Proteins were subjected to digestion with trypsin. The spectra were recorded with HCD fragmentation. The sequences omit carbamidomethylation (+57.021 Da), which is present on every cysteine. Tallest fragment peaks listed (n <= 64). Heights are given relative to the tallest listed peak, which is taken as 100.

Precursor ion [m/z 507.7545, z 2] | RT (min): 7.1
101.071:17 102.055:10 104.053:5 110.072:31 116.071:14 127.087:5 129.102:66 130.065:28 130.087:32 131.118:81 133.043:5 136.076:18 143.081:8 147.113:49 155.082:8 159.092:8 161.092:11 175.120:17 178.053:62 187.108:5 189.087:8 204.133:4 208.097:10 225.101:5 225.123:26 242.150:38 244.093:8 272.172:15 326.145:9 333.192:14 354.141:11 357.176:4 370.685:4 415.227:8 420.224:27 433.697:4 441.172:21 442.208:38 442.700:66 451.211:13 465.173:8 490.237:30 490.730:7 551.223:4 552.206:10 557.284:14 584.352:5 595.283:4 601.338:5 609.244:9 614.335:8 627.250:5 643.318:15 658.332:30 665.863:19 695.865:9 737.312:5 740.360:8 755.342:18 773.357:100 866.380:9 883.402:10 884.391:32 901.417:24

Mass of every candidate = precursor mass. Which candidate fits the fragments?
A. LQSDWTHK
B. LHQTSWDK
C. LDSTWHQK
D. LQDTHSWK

Answer: D, LQDTHSWK.

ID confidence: 99%
Annotated peaks: 101.07 is imm(Q), 110.07 is imm(H), 129.10 is y1-H2O, 130.09 is y1-NH3, 147.11 is y1, 159.09 is imm(W), 225.12 is b2-NH3, 242.15 is b2, 244.09 is QD internal, 326.15 is THS internal, 333.19 is y2, 354.14 is DTH internal, 357.18 is b3, 420.22 is y3, 441.17 is DTHS internal, 442.21 is y7-H2O^2+, 442.70 is y7-NH3^2+, 451.21 is y7^2+, 557.28 is y4, 595.28 is b5, 658.33 is y5, 755.34 is y6-H2O, 773.36 is y6, 883.40 is y7-H2O, 884.39 is y7-NH3, 901.42 is y7